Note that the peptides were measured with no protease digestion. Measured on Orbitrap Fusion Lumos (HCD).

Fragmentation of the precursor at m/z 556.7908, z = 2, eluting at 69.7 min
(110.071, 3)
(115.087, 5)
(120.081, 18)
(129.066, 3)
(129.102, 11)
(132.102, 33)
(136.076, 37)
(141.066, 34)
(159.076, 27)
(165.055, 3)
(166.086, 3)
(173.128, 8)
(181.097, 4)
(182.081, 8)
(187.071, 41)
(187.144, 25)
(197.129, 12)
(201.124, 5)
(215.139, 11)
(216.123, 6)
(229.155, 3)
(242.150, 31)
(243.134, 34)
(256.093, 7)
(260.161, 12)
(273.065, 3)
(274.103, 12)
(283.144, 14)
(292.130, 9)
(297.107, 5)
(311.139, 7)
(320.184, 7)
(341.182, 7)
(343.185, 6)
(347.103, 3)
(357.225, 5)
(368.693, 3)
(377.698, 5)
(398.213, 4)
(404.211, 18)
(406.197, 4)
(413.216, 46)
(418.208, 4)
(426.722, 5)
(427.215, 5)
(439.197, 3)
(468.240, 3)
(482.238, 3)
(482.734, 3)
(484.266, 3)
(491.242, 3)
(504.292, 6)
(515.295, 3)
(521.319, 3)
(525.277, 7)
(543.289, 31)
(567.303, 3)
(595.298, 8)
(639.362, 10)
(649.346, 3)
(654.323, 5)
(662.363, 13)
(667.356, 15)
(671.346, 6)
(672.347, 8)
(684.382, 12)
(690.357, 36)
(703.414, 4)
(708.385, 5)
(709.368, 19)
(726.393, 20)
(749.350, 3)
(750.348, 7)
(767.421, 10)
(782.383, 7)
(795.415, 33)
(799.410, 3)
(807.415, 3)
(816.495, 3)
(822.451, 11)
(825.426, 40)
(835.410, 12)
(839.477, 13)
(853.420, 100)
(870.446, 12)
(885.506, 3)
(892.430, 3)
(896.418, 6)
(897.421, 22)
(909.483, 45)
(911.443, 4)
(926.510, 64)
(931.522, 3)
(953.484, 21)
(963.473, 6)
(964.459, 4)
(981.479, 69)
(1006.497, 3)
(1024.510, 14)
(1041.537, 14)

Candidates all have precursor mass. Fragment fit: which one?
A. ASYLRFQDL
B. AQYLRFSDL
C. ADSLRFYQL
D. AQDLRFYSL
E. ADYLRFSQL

Answer C: ADSLRFYQL. b and y ions matched: 5 for A, 4 for B, 14 for C, 5 for D and 9 for E.

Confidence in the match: 0.99
Annotation: 120.08 [imm. F] | 132.10 [y1] | 136.08 [imm. Y] | 159.08 [a2] | 173.13 [int. SL-CO] | 187.07 [b2] | 201.12 [int. SL] | 242.15 [y2-H2O] | 243.13 [y2-NH3] | 256.09 [b3-H2O] | 260.16 [y2] | 274.10 [b3] | 283.14 [int. FY-CO] | 292.13 [int. YQ] | 311.14 [int. FY] | 357.23 [int. SLR] | 406.20 [y3-NH3] | 418.21 [b7-H2O^2] | 427.22 [b7^2] | 439.20 [int. FYQ] | 482.24 [b8-H2O^2] | 482.73 [b8-NH3^2] | 491.24 [b8^2] | 504.29 [int. SLRF] | 515.30 [a5] | 525.28 [b5-H2O] | 543.29 [b5] | 595.30 [int. RFYQ] | 662.36 [a6] | 672.35 [b6-H2O] | 690.36 [b6] | 709.37 [y5-NH3] | 726.39 [y5] | 822.45 [y6-NH3] | 825.43 [a7] | 835.41 [b7-H2O] | 839.48 [y6] | 853.42 [b7] | 909.48 [y7-NH3] | 926.51 [y7] | 953.48 [a8] | 963.47 [b8-H2O] | 964.46 [b8-NH3] | 981.48 [b8] | 1024.51 [y8-NH3] | 1041.54 [y8]